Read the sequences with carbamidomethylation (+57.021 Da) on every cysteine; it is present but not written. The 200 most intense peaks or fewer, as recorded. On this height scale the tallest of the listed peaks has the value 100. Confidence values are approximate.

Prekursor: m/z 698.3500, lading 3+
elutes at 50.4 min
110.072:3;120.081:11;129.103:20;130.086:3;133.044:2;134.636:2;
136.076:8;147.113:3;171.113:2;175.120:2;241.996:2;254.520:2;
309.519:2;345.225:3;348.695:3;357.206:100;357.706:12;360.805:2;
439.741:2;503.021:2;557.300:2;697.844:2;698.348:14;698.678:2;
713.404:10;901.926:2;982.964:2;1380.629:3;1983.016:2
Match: KYDNCWLALTDPRDVAR
How sure: good
Chemical formula: C91H141N27O28S; Monoisotopic mass: 2092.0160 Da; Measured neutral mass: 2092.028 Da; Residues whose order the peaks leave open: Y2-L7, A8-D11, P12-D14, V15-A16
Ion assignments:
* 175.120 = y1
* 345.225 = y3
* 713.404 = y6
* 357.206 = y6^2+
* 557.300 = y10^2+
* 982.964 = y16^2+
* 1380.629 = b11
* 348.695 = y6-17^2+
* 698.348 = prec^3+
* 171.113 = int VA
* 133.044 = immonium C(cam)
* 136.076 = immonium Y
* 357.706 = y6^2+ isotope
* 698.678 = prec^3+ isotope

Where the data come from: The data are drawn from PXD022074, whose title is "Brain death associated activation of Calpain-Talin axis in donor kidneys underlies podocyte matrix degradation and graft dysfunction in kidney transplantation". Organism of origin: Homo sapiens. Sample conditions: run type: fraction series; material: kidney cortex biopsy, pooled; fraction: gel slice 11. The enzyme used for digestion was trypsin. Note that the instrument was Q Exactive HF.